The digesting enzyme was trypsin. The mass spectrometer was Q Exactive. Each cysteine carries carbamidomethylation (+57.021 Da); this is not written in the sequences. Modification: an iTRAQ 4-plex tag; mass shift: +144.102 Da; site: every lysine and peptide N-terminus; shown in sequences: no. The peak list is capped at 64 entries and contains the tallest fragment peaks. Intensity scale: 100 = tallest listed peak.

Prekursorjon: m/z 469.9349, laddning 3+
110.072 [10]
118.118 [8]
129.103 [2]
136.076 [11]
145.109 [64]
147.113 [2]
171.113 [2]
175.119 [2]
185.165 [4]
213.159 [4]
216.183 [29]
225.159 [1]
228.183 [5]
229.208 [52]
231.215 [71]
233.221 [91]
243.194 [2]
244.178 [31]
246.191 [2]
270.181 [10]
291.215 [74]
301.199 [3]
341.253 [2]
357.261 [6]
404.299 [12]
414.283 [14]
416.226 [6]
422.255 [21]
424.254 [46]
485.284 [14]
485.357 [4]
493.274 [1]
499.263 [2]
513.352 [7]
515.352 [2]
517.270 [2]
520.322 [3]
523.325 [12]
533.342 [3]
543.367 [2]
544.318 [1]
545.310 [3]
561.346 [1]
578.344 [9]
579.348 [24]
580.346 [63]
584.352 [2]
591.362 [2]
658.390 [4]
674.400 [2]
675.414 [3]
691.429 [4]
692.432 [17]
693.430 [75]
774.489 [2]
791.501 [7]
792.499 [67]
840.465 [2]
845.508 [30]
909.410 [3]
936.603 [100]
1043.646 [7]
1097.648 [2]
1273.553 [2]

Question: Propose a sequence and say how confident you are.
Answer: {"VLYAM[Oxidation]HELK": "high, 99%"}

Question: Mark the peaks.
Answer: 110.072 [immonium H]; 136.076 [immonium Y]; 145.109 [whole tag]; 216.183 [a1]; 244.178 [b1]; 291.215 [y1]; 357.261 [b2]; 404.299 [y2]; 517.270 [y7-H2O²⁺]; 520.322 [b3]; 533.342 [y3]; 591.362 [b4]; 674.400 [b5-CH4SO]

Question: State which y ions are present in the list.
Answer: y1, y2 and y3.